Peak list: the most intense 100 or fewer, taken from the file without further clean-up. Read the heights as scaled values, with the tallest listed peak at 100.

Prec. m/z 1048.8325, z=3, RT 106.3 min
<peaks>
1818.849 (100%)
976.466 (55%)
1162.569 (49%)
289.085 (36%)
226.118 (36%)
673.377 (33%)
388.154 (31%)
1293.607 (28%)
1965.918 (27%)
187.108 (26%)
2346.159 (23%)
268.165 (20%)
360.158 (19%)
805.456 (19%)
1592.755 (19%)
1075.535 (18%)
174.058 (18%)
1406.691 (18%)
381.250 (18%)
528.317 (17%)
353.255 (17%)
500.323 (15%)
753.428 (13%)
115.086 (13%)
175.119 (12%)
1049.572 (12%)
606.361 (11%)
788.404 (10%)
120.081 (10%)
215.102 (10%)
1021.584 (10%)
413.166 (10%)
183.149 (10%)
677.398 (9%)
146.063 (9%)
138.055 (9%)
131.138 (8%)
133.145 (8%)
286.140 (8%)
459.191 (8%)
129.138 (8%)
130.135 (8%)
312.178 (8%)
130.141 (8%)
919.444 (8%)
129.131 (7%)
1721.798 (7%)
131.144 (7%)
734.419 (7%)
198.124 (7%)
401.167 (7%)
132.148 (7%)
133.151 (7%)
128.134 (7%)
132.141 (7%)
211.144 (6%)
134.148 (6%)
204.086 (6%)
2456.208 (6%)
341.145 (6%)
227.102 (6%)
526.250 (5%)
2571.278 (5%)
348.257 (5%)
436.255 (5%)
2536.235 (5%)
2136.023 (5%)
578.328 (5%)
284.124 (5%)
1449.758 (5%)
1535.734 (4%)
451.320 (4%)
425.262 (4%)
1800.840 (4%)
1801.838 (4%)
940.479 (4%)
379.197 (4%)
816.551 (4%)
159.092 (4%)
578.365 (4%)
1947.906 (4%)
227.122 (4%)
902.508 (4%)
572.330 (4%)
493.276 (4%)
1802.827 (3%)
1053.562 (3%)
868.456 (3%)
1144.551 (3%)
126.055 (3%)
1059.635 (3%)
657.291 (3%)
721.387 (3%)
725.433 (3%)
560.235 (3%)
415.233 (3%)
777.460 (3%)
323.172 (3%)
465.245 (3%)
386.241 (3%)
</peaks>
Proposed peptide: [Acetyl]-MDVADPQPLGLFPEGELMSVGMDTFIHR (99%)
Precursor error: -0.3 ppm | Backbone bonds with an ion: 24 of 27 | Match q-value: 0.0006
Annotated peaks:
120.081,imm. F
128.134,tag reporter
129.131,tag reporter
129.138,tag reporter
130.135,tag reporter
130.141,tag reporter
131.138,tag reporter
131.144,tag reporter
132.141,tag reporter
132.148,tag reporter
133.145,tag reporter
133.151,tag reporter
134.148,tag reporter
146.063,a1
174.058,b1
175.119,y1
183.149,int. PL-CO
187.108,int. SV
198.124,int. PQ-CO
211.144,int. PL
215.102,int. DV
226.118,int. PQ
227.102,int. PE
227.122,int. PQ isotope
268.165,int. PLG
284.124,int. ADP
286.140,int. DVA
289.085,b2
312.178,y2
323.172,int. PQP
341.145,int. DPQ
360.158,a3
381.250,int. PLGL
388.154,b3
401.167,int. DVAD
413.166,int. PEGE
415.233,int. GLFP
425.262,y3
436.255,int. PQPL
459.191,b4
493.276,int. PQPLG
526.250,int. PEGEL
528.317,int. PLGLF
572.330,y4
606.361,int. PQPLGL
657.291,int. PEGELM
673.377,y5
788.404,y6
919.444,y7
976.466,y8
1075.535,y9
1144.551,y10-H2O
1162.569,y10
1293.607,y11
1406.691,y12
1535.734,y13
1592.755,y14
1721.798,y15
1800.840,y16-H2O
1801.838,y16-H2O isotope
1802.827,y16-H2O 2nd isotope
1818.849,y16
1947.906,y17-H2O
1965.918,y17
2136.023,y19
2346.159,y21
2456.208,y22-H2O
2571.278,y23

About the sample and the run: The sample was taken from Rattus norvegicus. The sample: material: hippocampus; time: aged (70 weeks old at start); tmt mix: ethanol gavage and water gavage rats; fraction: 19. Protein cleavage by trypsin. Instrument: Q Exactive HF.